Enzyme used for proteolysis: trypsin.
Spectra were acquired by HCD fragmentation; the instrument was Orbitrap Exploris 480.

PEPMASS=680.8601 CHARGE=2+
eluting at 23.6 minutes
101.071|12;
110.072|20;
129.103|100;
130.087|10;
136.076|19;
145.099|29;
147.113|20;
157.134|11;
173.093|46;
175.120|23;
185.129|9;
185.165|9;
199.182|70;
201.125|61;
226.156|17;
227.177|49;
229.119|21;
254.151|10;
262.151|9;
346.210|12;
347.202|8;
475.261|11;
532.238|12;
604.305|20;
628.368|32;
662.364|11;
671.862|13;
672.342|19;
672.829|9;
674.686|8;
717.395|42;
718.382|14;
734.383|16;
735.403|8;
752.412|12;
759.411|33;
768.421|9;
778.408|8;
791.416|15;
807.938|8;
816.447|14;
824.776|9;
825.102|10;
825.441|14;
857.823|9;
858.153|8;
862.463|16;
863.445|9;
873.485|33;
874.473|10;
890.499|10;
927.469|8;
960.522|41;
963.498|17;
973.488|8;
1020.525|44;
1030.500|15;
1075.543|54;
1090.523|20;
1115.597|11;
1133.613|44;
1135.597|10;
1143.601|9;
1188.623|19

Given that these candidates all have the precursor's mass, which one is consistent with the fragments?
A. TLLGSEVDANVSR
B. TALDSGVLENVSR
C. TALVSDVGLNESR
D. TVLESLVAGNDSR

Answer: B

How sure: very high
Assignments:
m/z 175.120: y1
m/z 262.151: y2
m/z 475.261: y4
m/z 604.305: y5
m/z 717.395: y6
m/z 816.447: y7
m/z 873.485: y8
m/z 960.522: y9
m/z 1075.543: y10
m/z 1188.623: y11
m/z 173.093: b2
m/z 145.099: a2
m/z 671.862: precursor-H2O(2+)
m/z 672.342: precursor-NH3(2+)